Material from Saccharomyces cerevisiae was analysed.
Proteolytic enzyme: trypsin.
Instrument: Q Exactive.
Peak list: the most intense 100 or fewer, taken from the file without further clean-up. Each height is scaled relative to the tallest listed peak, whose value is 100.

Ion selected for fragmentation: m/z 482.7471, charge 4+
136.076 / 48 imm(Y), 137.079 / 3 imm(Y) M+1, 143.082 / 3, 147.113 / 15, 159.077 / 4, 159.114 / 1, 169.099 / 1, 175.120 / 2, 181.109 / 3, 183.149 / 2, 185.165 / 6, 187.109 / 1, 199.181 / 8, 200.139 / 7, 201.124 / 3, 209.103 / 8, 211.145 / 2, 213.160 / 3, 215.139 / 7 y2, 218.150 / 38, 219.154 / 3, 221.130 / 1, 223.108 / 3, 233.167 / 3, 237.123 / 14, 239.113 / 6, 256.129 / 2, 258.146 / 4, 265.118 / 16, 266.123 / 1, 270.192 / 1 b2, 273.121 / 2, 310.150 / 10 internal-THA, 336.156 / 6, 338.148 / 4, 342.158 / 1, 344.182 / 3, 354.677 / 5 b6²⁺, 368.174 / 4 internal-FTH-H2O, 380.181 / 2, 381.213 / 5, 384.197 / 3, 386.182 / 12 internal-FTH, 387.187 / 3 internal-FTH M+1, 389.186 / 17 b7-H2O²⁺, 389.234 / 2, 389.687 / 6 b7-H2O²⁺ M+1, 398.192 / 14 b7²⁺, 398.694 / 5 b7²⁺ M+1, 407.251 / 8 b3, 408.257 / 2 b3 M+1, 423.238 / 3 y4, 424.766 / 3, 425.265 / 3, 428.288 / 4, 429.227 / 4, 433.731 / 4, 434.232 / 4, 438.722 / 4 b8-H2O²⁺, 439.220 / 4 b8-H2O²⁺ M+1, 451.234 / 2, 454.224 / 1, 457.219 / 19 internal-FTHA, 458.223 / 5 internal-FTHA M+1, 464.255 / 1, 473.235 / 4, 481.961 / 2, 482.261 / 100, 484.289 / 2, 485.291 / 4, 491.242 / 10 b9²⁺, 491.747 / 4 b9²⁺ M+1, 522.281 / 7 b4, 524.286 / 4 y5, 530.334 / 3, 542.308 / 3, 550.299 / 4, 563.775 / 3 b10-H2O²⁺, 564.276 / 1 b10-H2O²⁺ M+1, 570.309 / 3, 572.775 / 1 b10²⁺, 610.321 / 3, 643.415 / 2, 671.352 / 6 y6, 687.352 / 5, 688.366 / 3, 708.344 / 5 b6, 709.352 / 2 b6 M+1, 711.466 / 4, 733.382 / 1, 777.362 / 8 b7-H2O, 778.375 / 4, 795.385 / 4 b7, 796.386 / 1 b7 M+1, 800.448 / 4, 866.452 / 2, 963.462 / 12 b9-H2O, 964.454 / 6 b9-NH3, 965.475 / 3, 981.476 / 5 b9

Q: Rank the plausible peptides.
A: RLHN[+0.9840]GESVSYLFTHAPV
P(correct): 98%

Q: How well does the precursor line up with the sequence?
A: The error is +0.3 ppm relative to the theoretical m/z of 482.7470.

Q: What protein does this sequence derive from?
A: Ribose-phosphate pyrophosphokinase 2 (PRS2, P38620), residues 302 to 318 (other genes whose proteins hold it: 1).

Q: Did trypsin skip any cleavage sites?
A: 1: after R1.

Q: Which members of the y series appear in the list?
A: y2, y4, y5 and y6.